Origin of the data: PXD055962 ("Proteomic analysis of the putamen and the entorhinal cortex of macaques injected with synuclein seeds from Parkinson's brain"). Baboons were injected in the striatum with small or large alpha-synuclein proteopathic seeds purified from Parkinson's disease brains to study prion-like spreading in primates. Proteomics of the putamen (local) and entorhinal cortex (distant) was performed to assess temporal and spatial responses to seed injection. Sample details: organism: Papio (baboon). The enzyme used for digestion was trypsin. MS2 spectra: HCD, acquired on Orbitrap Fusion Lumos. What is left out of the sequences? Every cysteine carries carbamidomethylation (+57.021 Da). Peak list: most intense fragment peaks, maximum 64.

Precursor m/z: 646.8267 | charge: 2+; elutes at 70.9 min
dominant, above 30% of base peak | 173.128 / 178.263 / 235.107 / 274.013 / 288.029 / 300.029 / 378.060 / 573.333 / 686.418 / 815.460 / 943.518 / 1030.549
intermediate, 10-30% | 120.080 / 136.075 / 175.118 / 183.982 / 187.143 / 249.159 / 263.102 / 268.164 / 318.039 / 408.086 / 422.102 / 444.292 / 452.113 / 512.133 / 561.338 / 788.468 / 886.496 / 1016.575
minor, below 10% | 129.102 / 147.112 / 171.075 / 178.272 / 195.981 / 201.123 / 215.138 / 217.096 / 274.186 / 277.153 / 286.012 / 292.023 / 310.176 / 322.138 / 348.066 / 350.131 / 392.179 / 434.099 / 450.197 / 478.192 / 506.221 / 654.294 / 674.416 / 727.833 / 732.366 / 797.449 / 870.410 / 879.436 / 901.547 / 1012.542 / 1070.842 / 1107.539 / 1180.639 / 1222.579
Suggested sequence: N(deam)FSGAELEGLVR
Conf.: 0.95
Modifications: deamidation on N1
Molecular formula: C56H89N15O20
Backbone bonds with an ion: 9 of 11
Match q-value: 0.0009
Annotation:
235.107	a2
1030.549	y10
943.518	y9
815.460	y7
686.418	y6
573.333	y5
263.102	b2
444.292	y4
886.496	y8
120.080	imm(F)
175.118	y1
274.186	y2
350.131	b3
450.197	a5
322.138	a3
1012.542	y10-18
478.192	b5
797.449	y7-18